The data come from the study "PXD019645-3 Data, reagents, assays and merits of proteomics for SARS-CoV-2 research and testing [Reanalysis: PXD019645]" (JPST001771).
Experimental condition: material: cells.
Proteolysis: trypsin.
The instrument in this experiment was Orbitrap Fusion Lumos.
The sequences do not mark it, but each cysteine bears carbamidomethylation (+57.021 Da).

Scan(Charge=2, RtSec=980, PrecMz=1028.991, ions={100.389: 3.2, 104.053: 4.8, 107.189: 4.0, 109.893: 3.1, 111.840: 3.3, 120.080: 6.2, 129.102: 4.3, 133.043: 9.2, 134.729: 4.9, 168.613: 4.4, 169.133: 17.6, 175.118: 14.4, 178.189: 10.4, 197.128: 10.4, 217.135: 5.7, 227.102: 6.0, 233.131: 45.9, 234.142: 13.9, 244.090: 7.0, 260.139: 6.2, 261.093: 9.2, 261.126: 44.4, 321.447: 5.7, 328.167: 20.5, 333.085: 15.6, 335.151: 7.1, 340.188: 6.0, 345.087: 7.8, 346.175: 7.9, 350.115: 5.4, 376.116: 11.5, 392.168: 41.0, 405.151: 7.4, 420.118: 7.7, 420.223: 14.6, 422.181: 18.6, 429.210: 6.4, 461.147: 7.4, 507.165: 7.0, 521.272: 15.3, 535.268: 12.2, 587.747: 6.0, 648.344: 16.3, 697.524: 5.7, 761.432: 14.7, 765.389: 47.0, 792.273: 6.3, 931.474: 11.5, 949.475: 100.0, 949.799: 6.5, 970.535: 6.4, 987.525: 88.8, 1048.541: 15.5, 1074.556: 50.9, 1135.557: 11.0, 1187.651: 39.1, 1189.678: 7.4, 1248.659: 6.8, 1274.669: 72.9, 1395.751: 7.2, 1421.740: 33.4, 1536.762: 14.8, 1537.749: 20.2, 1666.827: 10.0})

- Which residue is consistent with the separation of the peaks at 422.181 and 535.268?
  gap=113.087; residue=leucine or isoleucine (L/I); residue mass=113.084

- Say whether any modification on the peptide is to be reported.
  Yes. Reportable: oxidation on M1.

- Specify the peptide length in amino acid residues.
  17 amino acid residues.

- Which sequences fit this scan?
  M[+15.9949]LMEDFSLSPEIILSCR 98%

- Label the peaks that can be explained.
  987.525 y8; 1274.669 y11; 1074.556 y9; 233.131 a2; 261.126 b2; 392.168 b3; 1187.651 y10; 1421.740 y12; 328.167 b3-CH4SO; 422.181 y3; 648.344 y5; 1536.762 y13; 761.432 y6; 175.118 y1; 535.268 y4; 376.116 int(MED); 197.128 b2-CH4SO; 133.043 imm C(cam); 405.151 y3-NH3; 335.151 y2; 120.080 imm F; 227.102 int(PE); 340.188 int(PEI); 104.053 imm M

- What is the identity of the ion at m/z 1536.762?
  The ion at m/z 1536.762 is y13, corresponding to the last 13 residues (DFSLSPEIILSCR), charge 1+.

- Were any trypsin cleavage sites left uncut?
  None present.

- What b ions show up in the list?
  b2 and b3.

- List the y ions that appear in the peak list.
  y1, y2, y3, y4, y5, y6, y8, y9, y10, y11, y12 and y13.